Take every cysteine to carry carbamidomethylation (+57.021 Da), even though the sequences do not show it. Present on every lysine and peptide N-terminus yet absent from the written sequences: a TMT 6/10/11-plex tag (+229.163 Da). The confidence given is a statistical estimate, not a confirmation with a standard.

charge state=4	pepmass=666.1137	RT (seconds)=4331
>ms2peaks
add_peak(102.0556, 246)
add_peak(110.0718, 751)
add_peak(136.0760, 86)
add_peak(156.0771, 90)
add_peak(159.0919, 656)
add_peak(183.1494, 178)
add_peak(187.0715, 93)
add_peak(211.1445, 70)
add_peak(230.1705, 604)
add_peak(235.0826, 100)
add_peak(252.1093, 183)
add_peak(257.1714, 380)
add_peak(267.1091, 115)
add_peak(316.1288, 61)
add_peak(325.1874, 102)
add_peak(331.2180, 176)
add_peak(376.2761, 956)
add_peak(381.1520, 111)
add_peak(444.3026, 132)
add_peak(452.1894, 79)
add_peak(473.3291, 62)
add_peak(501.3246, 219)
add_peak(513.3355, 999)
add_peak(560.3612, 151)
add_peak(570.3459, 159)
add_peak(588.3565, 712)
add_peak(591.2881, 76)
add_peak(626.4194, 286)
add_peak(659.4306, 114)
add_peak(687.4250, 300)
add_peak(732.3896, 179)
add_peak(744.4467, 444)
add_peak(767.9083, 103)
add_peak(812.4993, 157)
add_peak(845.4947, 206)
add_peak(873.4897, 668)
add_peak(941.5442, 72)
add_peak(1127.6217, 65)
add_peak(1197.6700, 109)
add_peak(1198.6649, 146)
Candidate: TLGSVGEPINHEAWEWLHK - near certain
Molecular formula: C117[13C]8H187N29[15N]2O33 | Monoisotopic mass: 2660.4117 Da | Mass error: +5.3 ppm | Share of listed intensity explained: 97% | Bond coverage: 15 of 18 | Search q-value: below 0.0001 | Species: Mus musculus
Peaks accounted for: 102.0556 (E immonium) | 110.0718 (H immonium) | 159.0919 (W immonium) | 183.1494 (PI-CO internal) | 187.0715 (GE internal) | 211.1445 (PI internal) | 230.1705 (cleaved tag) | 252.1093 (NH internal) | 257.1714 (y2++) | 267.1091 (HE internal) | 316.1288 (WE internal) | 325.1874 (PIN internal) | 331.2180 (b1) | 376.2761 (y1) | 381.1520 (NHE internal) | 444.3026 (b2) | 452.1894 (NHEA internal) | 473.3291 (a3) | 501.3246 (b3) | 513.3355 (y2) | 560.3612 (a4) | 570.3459 (b4-H2O) | 588.3565 (b4) | 591.2881 (PINHE internal) | 626.4194 (y3) | 659.4306 (a5) | 687.4250 (b5) | 732.3896 (b12++) | 744.4467 (b6) | 767.9083 (b13++) | 812.4993 (y4) | 845.4947 (a7) | 873.4897 (b7) | 941.5442 (y5) | 1127.6217 (y6) | 1197.6700 (b10) | 1198.6649 (y7)

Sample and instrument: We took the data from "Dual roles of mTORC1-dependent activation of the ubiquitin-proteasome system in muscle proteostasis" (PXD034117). The analysed material came from Mus musculus. Proteins were cut into peptides with trypsin. MS used: Q Exactive HF.